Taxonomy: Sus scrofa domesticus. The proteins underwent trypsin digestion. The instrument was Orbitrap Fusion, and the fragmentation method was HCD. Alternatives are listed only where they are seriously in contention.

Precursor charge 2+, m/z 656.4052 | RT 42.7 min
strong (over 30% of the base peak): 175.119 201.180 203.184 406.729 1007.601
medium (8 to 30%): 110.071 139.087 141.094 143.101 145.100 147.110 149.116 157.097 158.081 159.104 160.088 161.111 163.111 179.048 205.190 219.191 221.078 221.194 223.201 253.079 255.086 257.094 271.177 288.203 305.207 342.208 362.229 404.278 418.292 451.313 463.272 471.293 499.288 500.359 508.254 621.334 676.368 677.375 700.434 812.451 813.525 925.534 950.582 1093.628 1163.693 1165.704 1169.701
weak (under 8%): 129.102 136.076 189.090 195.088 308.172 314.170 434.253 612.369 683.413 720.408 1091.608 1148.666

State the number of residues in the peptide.
A total of 9 residues.

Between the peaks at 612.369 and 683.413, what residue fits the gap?
Observed 71.044, residue mass 71.037, matched to alanine (A).

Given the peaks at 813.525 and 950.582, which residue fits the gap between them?
The interval measures 137.057 and matches histidine (H), residue mass 137.059.

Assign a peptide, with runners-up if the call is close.
#1 [+304.2054]-GHIAELVLR, probability 0.99

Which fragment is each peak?
175.12 = y1+; 288.20 = y2+; 500.36 = y4+; 700.43 = y6+; 813.53 = y7+; 950.58 = y8+; 362.23 = b1+; 499.29 = b2+; 612.37 = b3+; 683.41 = b4+; 342.21 = b4++; 812.45 = b5+; 406.73 = b5++; 925.53 = b6+; 463.27 = b6++; 271.18 = y2-NH3+; 471.29 = a2+; 314.17 = internal-IAE; 110.07 = immonium H

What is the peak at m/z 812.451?
The peak at m/z 812.451 is b5+: the first 5 residues (GHIAE), charge 1+.

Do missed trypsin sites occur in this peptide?
None were missed.